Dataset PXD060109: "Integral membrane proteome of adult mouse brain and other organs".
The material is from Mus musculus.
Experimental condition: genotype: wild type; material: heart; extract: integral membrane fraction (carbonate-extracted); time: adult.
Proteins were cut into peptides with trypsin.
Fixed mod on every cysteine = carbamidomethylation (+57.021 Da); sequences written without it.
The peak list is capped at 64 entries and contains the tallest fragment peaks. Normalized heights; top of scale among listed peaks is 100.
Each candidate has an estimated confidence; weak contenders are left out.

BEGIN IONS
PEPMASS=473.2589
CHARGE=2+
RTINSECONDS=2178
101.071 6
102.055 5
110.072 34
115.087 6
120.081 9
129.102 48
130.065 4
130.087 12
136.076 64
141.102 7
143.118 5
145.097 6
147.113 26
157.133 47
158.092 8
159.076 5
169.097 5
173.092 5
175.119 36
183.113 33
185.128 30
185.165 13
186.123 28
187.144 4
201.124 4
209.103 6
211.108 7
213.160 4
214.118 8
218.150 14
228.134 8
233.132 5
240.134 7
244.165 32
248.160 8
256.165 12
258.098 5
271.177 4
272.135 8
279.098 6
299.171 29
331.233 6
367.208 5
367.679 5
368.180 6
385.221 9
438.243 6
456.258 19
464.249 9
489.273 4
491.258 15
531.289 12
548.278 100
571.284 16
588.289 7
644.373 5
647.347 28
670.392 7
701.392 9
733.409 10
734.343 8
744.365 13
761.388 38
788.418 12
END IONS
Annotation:
157.13	a2
158.09	y1-NH3
175.12	y1
185.13	b2
214.12	internal VGG
271.18	a3
299.17	b3
464.25	precursor-H2O++
491.26	y5
548.28	y6
647.35	y7
744.37	y8-NH3
761.39	y8
Sequence: ALNVGGTSAR
Est. probability: 99%
Could also be: none
Modified residues: none
Precursor mass error: -0.7 ppm
Bonds covered: 5 of 9
Protein match: Fibronectin type III and SPRY domain-containing protein 2 (Fsd2, Q8BZ52)
Protein's organism: Mus musculus
Precursor neutral mass: 944.503 Da
Residues the ladder does not order: A1-L2, G6-A9